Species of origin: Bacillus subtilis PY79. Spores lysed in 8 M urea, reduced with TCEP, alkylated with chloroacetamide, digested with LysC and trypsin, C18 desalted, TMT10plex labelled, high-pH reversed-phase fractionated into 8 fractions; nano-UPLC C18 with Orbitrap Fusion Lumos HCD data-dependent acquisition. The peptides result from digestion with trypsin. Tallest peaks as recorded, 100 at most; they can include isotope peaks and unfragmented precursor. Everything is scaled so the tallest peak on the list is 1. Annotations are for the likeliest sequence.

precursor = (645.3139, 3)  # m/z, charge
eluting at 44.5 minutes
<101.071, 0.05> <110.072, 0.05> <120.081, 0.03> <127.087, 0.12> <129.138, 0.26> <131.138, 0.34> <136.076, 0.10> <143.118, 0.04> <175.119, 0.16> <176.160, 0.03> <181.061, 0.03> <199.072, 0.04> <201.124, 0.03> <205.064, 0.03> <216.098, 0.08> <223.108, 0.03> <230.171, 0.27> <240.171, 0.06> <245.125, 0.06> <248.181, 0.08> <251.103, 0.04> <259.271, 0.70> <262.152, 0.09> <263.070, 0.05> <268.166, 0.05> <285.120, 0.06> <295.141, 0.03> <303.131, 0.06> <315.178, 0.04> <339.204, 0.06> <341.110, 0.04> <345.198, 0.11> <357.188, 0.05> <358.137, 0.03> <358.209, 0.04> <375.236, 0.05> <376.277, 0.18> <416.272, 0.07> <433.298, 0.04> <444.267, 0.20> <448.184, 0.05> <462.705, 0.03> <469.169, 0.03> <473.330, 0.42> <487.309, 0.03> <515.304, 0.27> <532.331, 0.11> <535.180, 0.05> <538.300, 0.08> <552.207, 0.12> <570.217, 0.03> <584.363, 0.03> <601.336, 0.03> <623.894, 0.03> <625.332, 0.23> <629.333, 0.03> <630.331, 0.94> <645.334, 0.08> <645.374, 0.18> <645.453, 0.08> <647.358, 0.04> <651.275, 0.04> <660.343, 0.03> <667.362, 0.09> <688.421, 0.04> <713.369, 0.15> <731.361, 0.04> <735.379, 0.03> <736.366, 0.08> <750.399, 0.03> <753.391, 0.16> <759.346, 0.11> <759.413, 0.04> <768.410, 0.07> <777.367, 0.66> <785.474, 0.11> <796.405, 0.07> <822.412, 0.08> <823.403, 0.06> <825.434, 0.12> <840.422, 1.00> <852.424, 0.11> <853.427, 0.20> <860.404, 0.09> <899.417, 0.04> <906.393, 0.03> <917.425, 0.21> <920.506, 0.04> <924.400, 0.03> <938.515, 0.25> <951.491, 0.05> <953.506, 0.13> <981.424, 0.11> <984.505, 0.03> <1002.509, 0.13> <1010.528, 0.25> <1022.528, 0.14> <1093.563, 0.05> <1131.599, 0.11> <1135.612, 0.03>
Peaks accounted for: 175.119 [y(1)+ +R], 262.152 [y(2)+ +S], 375.236 [y(3)+ +I], 538.300 [y(4)+ +Y], 625.332 [y(5)+ +S], 753.391 [y(6)+ +Q], 840.422 [y(7)+ +S], 953.506 [y(8)+ +I], 1010.528 [y(9)+ +G], 345.198 [b(1)+ +[+229.1629]-D], 444.267 [b(2)+ +V], 515.304 [b(3)+ +A], 630.331 [b(4)+ +D], 777.367 [b(5)+ +M[+15.9949]], 924.400 [b(6)+ +M[+15.9949]], 981.424 [b(7)+ +G], 245.125 [y(2)-NH3+], 358.209 [y(3)-NH3+], 735.379 [y(6)-H2O+], 736.366 [y(6)-NH3+], 822.412 [y(7)-H2O+], 823.403 [y(7)-NH3+], 1093.563 [y(10)-CH4SO+], 713.369 [b(5)-CH4SO+], 860.404 [b(6)-CH4SO+], 906.393 [b(6)-H2O+], 917.425 [b(7)-CH4SO+], 416.272 [a(2)+], 487.309 [a(3)+], 201.124 [internal IS], 205.064 [internal M[+15.9949]G], 216.098 [internal SQ], 223.108 [internal SY-CO], 251.103 [internal SY], 263.070 [internal DM[+15.9949]], 285.120 [internal SQS-H2O], 303.131 [internal SQS], 101.071 [imm Q], 136.076 [imm Y], 230.171 [cleaved tag], 129.138 [reporter ion], 131.138 [reporter ion]
Suggested sequence: [+229.1629]-DVADM[+15.9949]M[+15.9949]GISQSYISR (firm)
Theoretical neutral mass: 1932.9124 Da | Precursor mass error: +3.9 ppm | Share of listed intensity explained: 58% | Backbone bonds with an ion: 14 of 14 | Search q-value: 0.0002 | Species: Bacillus subtilis